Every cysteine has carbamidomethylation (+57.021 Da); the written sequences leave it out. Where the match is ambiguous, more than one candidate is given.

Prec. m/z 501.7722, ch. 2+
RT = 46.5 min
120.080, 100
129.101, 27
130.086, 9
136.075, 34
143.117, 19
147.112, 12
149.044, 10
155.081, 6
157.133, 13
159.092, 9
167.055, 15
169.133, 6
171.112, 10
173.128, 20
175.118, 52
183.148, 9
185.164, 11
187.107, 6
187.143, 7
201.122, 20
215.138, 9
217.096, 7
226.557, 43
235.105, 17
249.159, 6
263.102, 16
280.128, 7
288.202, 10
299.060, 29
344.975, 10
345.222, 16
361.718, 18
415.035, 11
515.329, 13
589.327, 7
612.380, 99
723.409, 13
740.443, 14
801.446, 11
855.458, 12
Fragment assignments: 175.118 y1 +R, 288.202 y2 +L, 345.222 y3 +G, 515.329 y5 +GL, 612.380 y6 +P, 740.443 y7 +Q, 855.458 y8 +D, 263.102 b2 +FD, 723.409 y7-17, 235.105 a2, 143.117 internal GL-28, 155.081 internal PG, 171.112 internal GL, 120.080 imm F
Proposed sequence: FDQPGLGLR
Assignment confidence: 0.99
Alternative assignments: none close
Modifications: none; Formula: C45H71N13O13; Theoretical neutral mass: 1001.5294 Da; Precursor error: +0.4 ppm; Neutral mass: 1001.530 Da; Residues whose order the peaks leave open: G5-L6

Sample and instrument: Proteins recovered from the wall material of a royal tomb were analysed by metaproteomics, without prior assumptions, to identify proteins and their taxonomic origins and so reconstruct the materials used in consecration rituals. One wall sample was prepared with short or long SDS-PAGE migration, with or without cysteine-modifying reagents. The sample: material: tomb wall material. Enzymatic digestion was performed using trypsin. Data were collected with HCD fragmentation on Orbitrap Exploris 480.